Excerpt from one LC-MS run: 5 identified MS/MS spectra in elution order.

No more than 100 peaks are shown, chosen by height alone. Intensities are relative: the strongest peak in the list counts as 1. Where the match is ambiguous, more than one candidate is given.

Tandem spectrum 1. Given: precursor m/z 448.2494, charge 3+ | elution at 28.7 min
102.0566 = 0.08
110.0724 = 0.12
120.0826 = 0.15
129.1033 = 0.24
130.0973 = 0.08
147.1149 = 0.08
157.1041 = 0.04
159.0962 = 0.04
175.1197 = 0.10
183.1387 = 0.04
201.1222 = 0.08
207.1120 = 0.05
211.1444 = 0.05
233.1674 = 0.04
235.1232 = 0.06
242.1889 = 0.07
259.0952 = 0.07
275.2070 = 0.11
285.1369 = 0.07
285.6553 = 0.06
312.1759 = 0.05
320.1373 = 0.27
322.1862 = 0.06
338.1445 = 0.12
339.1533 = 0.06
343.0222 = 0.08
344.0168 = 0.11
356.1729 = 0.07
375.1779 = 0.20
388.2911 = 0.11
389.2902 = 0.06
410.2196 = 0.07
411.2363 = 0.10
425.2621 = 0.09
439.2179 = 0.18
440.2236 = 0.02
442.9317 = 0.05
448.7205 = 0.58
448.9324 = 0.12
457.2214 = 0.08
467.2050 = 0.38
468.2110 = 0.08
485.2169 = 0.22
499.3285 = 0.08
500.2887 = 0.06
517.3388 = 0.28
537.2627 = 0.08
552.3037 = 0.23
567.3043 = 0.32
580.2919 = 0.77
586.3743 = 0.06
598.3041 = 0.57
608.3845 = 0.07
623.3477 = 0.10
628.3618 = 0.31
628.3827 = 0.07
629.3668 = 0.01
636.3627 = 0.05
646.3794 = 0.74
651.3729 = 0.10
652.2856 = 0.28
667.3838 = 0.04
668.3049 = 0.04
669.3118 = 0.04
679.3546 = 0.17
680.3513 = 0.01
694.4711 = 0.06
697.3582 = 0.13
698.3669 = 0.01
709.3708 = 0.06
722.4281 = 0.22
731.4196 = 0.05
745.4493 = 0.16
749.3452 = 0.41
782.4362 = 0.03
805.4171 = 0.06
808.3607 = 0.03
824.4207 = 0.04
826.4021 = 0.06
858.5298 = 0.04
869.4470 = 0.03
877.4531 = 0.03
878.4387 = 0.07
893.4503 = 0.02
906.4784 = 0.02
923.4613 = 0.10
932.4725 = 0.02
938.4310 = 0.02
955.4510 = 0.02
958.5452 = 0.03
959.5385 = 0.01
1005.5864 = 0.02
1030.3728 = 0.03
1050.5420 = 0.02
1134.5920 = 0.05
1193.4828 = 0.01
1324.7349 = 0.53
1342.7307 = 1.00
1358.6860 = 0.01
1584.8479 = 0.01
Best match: EAHFLVEELKK
Assignment confidence: near certain
Lower-ranked matches: none
Molecular formula: C62H99N15O18; Calculated monoisotopic mass: 1341.7293 Da; Error: -2.1 ppm; Intensity explained: 52%; Cleavages seen: 8 of 10; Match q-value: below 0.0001
Peak assignments: 102.0566 a1, 110.0724 imm. H, 120.0826 imm. F, 129.1033 y1-H2O, 147.1149 y1, 275.2070 y2, 285.1369 internal HF, 320.1373 b3-H2O, 338.1445 b3, 356.1729 internal AHF, 388.2911 y3, 457.2214 a4, 467.2050 b4-H2O, 468.2110 b4-H2O isotope, 485.2169 b4, 499.3285 y4-H2O, 517.3388 y4, 580.2919 b5-H2O, 598.3041 b5, 628.3618 y5-H2O, 629.3668 y5-H2O isotope, 646.3794 y5, 679.3546 b6-H2O, 697.3582 b6, 698.3669 b6 isotope, 745.4493 y6, 826.4021 b7, 858.5298 y7, 955.4510 b8, 1005.5864 y8, 1050.5420 b9-H2O, 1342.7307 parent

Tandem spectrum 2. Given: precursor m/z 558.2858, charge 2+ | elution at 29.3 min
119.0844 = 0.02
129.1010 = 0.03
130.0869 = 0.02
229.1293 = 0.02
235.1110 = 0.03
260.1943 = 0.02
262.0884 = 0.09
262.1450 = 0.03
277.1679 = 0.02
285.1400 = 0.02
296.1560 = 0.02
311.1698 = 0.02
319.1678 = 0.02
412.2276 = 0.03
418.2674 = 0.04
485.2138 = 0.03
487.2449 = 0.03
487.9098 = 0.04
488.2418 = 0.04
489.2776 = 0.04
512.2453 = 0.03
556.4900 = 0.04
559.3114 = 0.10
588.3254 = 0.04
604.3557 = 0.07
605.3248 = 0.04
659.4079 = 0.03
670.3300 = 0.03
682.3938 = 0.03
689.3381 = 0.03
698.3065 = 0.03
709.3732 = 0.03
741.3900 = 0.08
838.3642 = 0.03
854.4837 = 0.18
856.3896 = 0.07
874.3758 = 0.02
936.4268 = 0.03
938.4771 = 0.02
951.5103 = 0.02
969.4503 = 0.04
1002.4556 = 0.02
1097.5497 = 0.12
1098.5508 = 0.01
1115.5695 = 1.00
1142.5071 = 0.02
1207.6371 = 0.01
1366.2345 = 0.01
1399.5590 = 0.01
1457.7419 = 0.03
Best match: TC[+57.0215]LHWGTLK
Assignment confidence: near certain
Lower-ranked matches: none
Molecular formula: C50H78N14O13S; Calculated monoisotopic mass: 1114.5593 Da; Error: -2.1 ppm; Intensity explained: 61%; Cleavages seen: 6 of 8; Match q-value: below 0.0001
Peak assignments: 129.1010 y1-H2O, 130.0869 y1-NH3, 260.1943 y2, 262.0884 b2, 418.2674 y4, 604.3557 y5, 698.3065 b5, 741.3900 y6, 838.3642 b7-H2O, 854.4837 y7, 856.3896 b7, 969.4503 b8, 1115.5695 parent

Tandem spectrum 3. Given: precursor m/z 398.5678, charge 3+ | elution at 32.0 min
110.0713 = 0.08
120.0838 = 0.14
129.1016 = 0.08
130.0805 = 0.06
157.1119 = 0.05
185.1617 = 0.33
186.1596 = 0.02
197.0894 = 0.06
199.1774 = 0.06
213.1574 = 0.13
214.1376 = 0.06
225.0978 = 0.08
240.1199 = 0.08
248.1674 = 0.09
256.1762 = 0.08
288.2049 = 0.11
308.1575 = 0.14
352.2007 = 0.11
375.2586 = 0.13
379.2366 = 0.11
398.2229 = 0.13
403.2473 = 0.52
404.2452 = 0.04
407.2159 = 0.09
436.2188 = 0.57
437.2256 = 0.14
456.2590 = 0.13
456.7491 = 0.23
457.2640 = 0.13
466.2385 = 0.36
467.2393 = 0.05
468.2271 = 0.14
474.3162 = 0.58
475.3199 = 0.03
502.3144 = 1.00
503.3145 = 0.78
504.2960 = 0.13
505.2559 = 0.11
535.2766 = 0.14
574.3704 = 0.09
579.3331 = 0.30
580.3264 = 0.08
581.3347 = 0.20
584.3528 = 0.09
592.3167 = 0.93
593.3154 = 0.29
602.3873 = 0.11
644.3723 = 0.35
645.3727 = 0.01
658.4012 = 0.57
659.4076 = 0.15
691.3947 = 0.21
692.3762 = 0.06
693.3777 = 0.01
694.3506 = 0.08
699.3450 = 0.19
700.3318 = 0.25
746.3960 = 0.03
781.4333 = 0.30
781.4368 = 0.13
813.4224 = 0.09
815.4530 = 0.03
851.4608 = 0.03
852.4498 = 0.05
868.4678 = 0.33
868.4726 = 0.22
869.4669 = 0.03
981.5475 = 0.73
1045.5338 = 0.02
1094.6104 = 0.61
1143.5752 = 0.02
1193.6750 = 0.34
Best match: RVFVVGVGMTK selected as M+1
Assignment confidence: very likely
Lower-ranked matches: VLLSHQDLLR (long shot)
The fragments do not clearly separate these candidates.
Molecular formula: C54H93N15O13S; Calculated monoisotopic mass: 1191.6798 Da; Intensity explained: 42%; Cleavages seen: 6 of 10
Peak assignments (top candidate): 129.1016 y1-H2O, 256.1762 b2, 379.2366 b7²⁺, 403.2473 b3, 436.2188 y4, 437.2256 y4 isotope, 474.3162 a4, 475.3199 a4 isotope, 502.3144 b4, 503.3145 b4 isotope, 584.3528 b5-NH3, 592.3167 y6, 593.3154 y6 isotope, 658.4012 b6, 659.4076 b6 isotope

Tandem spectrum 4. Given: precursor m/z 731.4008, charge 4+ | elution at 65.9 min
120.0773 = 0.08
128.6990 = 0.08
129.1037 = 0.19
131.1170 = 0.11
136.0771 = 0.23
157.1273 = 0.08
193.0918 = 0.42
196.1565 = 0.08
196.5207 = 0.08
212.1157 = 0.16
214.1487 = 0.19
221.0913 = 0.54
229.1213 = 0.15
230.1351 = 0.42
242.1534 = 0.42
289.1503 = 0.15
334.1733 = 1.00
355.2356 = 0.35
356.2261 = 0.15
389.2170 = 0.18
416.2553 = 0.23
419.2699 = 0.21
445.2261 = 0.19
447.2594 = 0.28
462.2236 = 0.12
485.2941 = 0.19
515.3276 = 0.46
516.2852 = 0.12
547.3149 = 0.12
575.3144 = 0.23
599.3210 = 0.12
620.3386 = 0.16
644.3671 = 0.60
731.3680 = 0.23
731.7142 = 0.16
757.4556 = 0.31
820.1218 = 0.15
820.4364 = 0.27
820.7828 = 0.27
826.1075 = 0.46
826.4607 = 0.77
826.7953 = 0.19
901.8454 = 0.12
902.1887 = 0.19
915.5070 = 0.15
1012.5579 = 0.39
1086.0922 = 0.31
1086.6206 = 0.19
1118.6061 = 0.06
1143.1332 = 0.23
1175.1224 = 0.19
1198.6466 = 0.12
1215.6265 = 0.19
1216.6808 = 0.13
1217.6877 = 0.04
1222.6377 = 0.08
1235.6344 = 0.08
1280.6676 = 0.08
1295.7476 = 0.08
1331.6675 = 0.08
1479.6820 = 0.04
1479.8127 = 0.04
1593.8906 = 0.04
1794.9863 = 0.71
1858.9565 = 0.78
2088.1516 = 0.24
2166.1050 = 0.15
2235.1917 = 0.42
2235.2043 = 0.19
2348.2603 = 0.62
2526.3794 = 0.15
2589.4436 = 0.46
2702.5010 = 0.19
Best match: GYLLQIFTKPM[+15.9949]QDRPTLFLEVIQR
Assignment confidence: very likely
Lower-ranked matches: none
Molecular formula: C135H216N34O36S; Calculated monoisotopic mass: 2921.5837 Da; Error: -3.3 ppm; Intensity explained: 47%; Cleavages seen: 11 of 23; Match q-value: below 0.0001
Peak assignments: 120.0773 imm. F, 136.0771 imm. Y, 221.0913 b2, 334.1733 b3, 389.2170 internal QIF, 416.2553 y3, 447.2594 b4, 515.3276 y4, 575.3144 b5, 620.3386 y15³⁺, 644.3671 y5, 757.4556 y6, 826.1075 y20³⁺, 1794.9863 y15-CH4SO, 1858.9565 y15, 2088.1516 y17, 2166.1050 b18, 2235.1917 y18, 2348.2603 y19, 2589.4436 y21, 2702.5010 y22

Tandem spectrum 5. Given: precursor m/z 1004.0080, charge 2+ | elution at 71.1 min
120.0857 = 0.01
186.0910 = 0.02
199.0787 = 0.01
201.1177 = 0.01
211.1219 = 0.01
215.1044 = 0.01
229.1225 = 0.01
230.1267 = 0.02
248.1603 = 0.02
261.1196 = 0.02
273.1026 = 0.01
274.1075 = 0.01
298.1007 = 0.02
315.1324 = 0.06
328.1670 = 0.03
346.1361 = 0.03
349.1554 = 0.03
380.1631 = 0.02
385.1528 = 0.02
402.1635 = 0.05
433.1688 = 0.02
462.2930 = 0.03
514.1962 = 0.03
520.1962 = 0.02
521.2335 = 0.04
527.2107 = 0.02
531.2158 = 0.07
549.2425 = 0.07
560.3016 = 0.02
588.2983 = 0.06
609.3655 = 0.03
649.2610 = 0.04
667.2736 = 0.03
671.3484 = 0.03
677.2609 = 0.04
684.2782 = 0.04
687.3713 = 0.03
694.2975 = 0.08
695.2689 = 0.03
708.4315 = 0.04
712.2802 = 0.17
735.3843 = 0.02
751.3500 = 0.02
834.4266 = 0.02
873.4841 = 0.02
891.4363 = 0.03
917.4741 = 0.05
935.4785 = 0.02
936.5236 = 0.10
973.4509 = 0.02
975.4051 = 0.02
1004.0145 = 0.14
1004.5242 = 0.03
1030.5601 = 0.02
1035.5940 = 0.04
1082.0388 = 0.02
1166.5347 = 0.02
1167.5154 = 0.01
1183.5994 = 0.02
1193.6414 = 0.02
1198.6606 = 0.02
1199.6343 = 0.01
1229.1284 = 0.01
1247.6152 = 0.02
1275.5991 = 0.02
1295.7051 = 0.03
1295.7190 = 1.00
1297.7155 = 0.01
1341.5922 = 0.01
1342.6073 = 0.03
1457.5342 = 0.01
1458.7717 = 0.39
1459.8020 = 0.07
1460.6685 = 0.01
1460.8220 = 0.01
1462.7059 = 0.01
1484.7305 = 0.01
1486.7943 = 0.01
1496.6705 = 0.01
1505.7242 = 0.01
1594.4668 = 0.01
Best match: GQESFYPYVEVVFTITK
Assignment confidence: near certain
Lower-ranked matches: none
Molecular formula: C96H139N19O28; Calculated monoisotopic mass: 2006.0037 Da; Error: -1.1 ppm; Intensity explained: 63%; Cleavages seen: 12 of 16; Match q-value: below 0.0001
Peak assignments: 186.0910 b2, 248.1603 y2, 298.1007 b3-NH3, 315.1324 b3, 402.1635 b4, 462.2930 y4, 527.2107 internal ESFY, 531.2158 b5-H2O, 588.2983 internal PYVEV, 609.3655 y5, 687.3713 internal PYVEVV, 695.2689 b6-NH3, 708.4315 y6, 712.2802 b6, 936.5236 y8, 1004.0145 parent²⁺, 1004.5242 parent²⁺ isotope, 1035.5940 y9, 1198.6606 y10, 1295.7190 y11, 1458.7717 y12

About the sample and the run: The protease used was trypsin.